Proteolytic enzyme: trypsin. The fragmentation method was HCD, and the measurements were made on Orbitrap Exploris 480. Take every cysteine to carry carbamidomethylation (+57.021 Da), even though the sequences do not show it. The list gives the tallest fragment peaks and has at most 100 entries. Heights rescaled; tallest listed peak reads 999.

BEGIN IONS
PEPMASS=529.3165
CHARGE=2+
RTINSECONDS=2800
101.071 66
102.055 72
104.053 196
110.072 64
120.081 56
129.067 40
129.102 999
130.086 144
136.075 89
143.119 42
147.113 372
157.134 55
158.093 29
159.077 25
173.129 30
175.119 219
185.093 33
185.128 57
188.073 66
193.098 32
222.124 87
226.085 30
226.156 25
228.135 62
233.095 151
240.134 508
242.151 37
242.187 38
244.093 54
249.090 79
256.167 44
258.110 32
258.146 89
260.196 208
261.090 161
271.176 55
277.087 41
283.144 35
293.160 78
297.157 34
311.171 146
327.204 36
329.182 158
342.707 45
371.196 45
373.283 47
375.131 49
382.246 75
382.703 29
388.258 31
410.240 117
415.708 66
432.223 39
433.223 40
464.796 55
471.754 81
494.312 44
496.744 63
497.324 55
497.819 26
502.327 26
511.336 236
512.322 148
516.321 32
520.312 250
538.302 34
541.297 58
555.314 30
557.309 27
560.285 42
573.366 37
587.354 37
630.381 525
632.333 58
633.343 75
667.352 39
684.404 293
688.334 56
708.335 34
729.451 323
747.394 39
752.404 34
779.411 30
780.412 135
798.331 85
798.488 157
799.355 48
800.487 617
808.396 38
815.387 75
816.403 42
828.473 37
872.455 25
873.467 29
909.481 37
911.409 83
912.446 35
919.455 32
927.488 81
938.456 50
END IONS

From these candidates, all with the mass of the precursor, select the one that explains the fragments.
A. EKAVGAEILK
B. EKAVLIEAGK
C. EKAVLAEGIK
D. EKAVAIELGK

Candidate A, EKAVGAEILK. b and y ions matched to peaks: 11 for A, 8 for B, 9 for C and 7 for D.

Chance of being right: 99%
Peak identities: 102.055 = a1 | 129.102 = y1-H2O | 130.086 = y1-NH3 | 147.113 = y1 | 228.135 = internal AVG | 240.134 = b2-H2O | 242.187 = y2-H2O | 258.110 = internal GAE | 258.146 = b2 | 260.196 = y2 | 311.171 = b3-H2O | 329.182 = b3 | 373.283 = y3 | 410.240 = b4-H2O | 464.796 = y9^2 | 502.327 = y4 | 520.312 = precursor-H2O^2 | 538.302 = b6-H2O | 573.366 = y5 | 630.381 = y6 | 667.352 = b7-H2O | 729.451 = y7 | 800.487 = y8
Likely interfering peptide: LAAIQGAEQR/2 at m/z 528.79, with 175.119 = y1 | 185.128 = b2 | 256.167 = b3 | 432.223 = y3 | 688.334 = y6 | 872.455 = y8